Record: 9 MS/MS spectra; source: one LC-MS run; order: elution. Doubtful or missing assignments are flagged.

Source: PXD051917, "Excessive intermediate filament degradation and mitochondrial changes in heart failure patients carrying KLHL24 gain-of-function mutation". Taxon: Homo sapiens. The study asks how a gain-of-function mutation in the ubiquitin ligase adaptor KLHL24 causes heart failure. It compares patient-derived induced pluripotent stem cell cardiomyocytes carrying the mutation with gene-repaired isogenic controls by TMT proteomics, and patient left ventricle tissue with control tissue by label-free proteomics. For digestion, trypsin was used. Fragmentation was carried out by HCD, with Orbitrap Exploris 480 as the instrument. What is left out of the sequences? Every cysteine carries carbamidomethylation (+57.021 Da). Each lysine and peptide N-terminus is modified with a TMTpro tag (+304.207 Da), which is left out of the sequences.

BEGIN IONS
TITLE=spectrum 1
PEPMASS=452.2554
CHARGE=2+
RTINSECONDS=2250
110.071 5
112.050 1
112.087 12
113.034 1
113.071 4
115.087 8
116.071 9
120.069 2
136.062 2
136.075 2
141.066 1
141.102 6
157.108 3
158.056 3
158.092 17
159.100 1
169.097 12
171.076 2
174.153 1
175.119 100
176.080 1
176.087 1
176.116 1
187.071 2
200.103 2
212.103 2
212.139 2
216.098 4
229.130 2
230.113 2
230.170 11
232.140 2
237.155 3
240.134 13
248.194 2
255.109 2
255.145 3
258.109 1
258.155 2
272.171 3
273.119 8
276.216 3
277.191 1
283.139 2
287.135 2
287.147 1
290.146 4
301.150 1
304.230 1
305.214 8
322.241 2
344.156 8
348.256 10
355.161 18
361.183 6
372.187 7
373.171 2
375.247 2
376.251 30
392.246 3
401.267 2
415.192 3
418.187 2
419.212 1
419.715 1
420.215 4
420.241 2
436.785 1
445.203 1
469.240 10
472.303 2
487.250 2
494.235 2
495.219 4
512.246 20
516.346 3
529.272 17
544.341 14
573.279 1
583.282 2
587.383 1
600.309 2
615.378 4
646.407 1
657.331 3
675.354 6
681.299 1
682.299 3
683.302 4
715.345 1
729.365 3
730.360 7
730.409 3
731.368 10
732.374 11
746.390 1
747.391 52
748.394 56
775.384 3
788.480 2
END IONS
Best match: no reliable match

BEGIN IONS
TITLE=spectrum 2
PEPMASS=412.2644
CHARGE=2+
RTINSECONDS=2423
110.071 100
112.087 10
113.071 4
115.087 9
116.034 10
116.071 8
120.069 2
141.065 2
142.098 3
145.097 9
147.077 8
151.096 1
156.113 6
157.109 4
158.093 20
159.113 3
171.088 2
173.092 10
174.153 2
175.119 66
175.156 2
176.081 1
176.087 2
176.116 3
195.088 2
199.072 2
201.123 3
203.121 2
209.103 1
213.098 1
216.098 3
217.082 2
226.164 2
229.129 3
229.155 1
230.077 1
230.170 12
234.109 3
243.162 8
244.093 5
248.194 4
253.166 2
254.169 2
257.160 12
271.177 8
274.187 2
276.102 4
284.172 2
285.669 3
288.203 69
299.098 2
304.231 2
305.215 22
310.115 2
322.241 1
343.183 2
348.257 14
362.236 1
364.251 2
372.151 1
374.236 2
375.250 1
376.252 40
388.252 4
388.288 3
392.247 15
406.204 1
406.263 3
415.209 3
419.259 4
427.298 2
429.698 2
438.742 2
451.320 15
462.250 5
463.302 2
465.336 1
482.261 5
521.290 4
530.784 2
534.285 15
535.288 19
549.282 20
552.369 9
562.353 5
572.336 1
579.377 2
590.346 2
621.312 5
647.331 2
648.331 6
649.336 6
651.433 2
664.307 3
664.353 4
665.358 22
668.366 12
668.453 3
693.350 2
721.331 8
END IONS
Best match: unidentified

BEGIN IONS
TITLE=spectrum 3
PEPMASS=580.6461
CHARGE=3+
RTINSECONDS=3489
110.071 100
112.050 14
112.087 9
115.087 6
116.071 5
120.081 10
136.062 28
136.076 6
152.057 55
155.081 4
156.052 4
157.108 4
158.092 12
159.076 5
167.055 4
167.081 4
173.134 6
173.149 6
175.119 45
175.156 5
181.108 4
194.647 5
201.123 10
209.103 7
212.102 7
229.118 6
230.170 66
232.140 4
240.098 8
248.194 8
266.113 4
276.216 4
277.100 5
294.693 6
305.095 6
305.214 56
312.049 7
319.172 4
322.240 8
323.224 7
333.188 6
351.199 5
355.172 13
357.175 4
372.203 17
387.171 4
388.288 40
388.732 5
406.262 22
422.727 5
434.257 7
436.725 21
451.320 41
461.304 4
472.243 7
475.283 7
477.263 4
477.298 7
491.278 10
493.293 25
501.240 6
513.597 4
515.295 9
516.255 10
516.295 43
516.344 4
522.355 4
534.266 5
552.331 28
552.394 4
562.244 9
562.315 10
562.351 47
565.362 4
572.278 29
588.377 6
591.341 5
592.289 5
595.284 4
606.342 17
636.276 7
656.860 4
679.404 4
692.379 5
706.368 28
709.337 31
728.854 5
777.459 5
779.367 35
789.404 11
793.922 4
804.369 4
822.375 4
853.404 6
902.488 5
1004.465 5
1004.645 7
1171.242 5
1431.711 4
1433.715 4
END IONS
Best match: not identified

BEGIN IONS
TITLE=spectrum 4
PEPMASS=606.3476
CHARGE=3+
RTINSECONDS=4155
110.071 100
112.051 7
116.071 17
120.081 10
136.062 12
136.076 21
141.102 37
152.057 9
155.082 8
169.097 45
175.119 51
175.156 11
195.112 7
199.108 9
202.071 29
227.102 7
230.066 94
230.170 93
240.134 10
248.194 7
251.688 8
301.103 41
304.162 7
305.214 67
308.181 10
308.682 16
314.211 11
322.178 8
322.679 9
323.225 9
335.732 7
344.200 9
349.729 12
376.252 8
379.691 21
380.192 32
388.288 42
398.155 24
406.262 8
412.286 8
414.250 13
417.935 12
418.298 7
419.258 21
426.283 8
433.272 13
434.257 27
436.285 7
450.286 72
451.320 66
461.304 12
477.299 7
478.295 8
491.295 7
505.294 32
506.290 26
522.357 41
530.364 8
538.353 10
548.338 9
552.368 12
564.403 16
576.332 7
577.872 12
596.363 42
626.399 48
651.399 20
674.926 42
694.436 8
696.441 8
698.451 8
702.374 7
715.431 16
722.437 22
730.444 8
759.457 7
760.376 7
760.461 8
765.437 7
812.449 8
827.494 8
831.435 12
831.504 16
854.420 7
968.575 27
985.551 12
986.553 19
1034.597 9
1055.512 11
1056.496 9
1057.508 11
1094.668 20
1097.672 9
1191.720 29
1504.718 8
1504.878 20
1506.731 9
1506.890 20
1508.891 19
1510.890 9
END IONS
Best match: no confident match

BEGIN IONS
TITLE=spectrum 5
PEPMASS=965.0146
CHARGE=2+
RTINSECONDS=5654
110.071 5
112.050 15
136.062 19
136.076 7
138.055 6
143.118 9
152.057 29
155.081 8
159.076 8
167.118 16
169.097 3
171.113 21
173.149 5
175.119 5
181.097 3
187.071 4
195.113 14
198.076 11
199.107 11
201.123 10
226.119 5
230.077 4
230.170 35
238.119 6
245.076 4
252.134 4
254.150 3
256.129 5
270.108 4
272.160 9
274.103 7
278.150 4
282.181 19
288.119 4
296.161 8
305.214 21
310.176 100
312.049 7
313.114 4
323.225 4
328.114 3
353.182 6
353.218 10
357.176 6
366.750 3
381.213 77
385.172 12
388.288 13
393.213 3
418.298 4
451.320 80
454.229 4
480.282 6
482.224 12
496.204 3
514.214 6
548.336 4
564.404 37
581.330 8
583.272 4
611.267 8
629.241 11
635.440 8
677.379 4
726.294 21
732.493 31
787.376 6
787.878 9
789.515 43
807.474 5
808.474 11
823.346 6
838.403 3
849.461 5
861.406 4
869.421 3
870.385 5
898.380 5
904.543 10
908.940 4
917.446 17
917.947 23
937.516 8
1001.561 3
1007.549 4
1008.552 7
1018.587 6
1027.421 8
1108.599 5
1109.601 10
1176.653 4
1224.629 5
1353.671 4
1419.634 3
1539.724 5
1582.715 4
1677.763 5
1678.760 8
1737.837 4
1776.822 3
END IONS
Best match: unassigned

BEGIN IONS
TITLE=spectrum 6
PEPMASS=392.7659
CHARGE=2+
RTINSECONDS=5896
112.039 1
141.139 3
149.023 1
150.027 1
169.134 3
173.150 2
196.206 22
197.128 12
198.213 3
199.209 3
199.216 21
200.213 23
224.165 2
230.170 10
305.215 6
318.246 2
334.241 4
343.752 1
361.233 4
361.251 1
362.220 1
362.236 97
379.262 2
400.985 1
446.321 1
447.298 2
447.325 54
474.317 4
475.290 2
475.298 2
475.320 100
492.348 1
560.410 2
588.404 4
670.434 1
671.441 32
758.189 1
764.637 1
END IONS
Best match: not identified

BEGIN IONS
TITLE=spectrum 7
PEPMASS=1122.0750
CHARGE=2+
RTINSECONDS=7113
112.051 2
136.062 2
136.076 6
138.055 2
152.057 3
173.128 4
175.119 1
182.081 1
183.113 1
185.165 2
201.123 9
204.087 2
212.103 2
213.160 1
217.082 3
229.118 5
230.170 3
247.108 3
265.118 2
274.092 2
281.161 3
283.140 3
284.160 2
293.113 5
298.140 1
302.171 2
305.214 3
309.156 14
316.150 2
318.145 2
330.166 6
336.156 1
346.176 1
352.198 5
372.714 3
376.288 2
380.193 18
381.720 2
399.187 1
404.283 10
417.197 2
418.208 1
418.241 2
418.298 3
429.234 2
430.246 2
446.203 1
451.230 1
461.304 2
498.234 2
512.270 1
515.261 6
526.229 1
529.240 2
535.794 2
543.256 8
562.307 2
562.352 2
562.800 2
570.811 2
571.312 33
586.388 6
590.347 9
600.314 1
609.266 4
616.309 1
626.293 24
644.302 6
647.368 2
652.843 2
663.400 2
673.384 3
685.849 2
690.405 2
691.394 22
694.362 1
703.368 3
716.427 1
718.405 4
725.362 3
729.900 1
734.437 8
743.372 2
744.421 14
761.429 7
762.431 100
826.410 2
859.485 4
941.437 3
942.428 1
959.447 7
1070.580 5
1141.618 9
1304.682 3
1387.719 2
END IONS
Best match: no peptide assigned

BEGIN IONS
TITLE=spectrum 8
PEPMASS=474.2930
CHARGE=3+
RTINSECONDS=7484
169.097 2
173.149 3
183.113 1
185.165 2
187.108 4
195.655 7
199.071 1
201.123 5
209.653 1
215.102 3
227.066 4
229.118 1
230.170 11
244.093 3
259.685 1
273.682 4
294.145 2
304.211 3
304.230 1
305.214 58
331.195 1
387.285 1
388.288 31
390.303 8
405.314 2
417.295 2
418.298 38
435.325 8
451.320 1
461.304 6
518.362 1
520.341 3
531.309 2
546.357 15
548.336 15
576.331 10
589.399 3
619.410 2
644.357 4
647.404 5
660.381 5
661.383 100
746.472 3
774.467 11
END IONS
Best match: QLTVRTSRR - doubtful, 35%
Assigned peaks:
ion	m/z
whole tag	305.214
a(2)	518.362
b(2)	546.357
a(3)	619.410
b(3)	647.404
b(4)	746.472
y(6)	774.467

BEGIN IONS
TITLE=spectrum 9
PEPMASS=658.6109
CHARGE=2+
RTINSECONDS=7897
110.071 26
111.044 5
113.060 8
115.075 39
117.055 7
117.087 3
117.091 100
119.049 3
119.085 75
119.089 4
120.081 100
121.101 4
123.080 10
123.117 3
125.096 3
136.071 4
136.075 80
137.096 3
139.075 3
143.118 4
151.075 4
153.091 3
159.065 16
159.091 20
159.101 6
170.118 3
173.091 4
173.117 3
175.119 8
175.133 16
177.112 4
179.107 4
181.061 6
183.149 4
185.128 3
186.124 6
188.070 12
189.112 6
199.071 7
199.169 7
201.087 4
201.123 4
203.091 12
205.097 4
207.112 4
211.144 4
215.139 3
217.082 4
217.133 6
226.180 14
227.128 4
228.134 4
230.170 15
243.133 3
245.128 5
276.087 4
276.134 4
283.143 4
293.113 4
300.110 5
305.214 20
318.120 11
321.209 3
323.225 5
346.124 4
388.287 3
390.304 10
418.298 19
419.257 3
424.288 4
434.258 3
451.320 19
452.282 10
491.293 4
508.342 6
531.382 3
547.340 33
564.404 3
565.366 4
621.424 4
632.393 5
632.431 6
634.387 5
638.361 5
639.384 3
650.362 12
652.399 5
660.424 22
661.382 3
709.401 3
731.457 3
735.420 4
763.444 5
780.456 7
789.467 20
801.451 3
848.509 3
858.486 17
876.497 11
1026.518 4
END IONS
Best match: unassigned